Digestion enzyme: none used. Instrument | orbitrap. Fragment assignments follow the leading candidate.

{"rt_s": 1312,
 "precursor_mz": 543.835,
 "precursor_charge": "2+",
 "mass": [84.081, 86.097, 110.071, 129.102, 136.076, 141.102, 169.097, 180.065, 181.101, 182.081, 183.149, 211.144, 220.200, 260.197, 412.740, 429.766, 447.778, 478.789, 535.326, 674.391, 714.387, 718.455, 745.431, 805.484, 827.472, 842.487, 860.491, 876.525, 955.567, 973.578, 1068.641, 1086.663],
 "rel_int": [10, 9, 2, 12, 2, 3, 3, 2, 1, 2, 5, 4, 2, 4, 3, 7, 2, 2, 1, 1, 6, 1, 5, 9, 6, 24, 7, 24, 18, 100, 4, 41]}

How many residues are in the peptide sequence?
It contains 10 residues.

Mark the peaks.
* 260.197 = y2
* 718.455 = y6
* 805.484 = y7
* 876.525 = y8
* 973.578 = y9
* 211.144 = b2
* 827.472 = b8
* 955.567 = b9
* 183.149 = a2
* 535.326 = prec-NH3^2+
* 1086.663 = prec
* 141.102 = internal PA-CO
* 169.097 = internal PA
* 84.081 = immonium K-NH3
* 86.097 = immonium L/I

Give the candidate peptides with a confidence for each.
LPASSRSKKL (99%)

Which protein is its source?
Cilia- and flagella-associated protein 97 (CFAP97, Q9P2B7), residues 94 to 103.

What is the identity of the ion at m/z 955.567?
The ion observed at m/z 955.567 is b9. It represents the first 9 residues (LPASSRSKK), charge 1+.